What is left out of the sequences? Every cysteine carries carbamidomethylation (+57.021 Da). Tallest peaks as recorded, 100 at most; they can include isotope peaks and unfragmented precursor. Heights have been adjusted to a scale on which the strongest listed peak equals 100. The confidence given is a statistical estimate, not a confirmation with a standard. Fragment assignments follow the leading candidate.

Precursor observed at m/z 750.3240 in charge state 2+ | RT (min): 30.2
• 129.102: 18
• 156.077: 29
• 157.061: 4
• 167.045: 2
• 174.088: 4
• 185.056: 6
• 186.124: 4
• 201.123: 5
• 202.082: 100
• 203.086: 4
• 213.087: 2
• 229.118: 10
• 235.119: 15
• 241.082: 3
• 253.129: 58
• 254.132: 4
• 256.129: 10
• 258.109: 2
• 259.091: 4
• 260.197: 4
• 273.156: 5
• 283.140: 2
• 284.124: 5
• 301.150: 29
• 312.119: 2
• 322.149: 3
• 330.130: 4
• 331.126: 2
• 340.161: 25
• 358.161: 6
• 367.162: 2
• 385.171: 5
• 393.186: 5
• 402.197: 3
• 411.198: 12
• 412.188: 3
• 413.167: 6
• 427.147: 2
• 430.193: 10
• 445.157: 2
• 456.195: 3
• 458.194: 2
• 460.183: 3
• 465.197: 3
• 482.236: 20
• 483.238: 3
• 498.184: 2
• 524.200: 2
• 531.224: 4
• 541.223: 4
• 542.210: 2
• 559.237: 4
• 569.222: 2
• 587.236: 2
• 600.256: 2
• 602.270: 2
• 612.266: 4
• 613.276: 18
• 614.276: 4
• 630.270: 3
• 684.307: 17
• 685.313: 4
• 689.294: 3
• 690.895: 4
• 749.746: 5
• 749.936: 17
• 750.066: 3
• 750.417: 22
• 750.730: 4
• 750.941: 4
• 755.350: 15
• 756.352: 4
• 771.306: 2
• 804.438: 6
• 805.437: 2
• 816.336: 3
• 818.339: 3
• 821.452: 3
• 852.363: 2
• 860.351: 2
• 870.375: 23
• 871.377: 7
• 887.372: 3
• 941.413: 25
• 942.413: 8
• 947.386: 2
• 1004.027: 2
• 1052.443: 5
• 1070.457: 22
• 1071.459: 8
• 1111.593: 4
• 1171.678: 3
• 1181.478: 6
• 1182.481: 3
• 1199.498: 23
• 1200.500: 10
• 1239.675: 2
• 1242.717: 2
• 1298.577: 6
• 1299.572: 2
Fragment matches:
156.077  y1
253.129  y2
340.161  y3
411.198  y4
482.236  y5
613.276  y6
684.307  y7
755.350  y8
870.375  y9
941.413  y10
1070.457  y11
1199.498  y12
600.256  y12^2
1298.577  y13
202.082  b2
301.150  b3
430.193  b4
559.237  b5
630.270  b6
816.336  b8
887.372  b9
235.119  y2-18
322.149  y3-18
393.186  y4-18
852.363  y9-18
1052.443  y11-18
1181.478  y12-18
185.056  b2-17
283.140  b3-18
284.124  b3-17
413.167  b4-17
541.223  b5-18
542.210  b5-17
612.266  b6-18
174.088  a2
273.156  a3
402.197  a4
201.123  internal VE-28
203.086  internal AM
229.118  internal VE
241.082  internal EE-18
256.129  internal ASP
258.109  internal ADA
259.091  internal EE
312.119  internal EEA-18
330.130  internal EEA
358.161  internal VEE
445.157  internal EEAD
254.132  y2 13C
483.238  y5 13C
614.276  y6 13C
685.313  y7 13C
756.352  y8 13C
871.377  y9 13C
942.413  y10 13C
1071.459  y11 13C
1182.481  y12-18 13C
1200.500  y12 13C
1299.572  y13 13C
Sequences that fit:
- SNVEEADAAMAASPH, 99%
Theoretical neutral mass: 1498.6358 Da
Explained intensity: 79%
Backbone bonds with an ion: 13 of 14
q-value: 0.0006
Protein match: Heterogeneous nuclear ribonucleoprotein A0 (HNRNPA0, Q13151)
Peptide ends: one end was not made by the enzyme

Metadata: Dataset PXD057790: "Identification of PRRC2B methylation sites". This sample is of Homo sapiens origin. Experimental condition: strain: HEK 293T; extract: chymotrypsin digest. Protease used: chymotrypsin. Instrument: Q Exactive (fragmentation by HCD).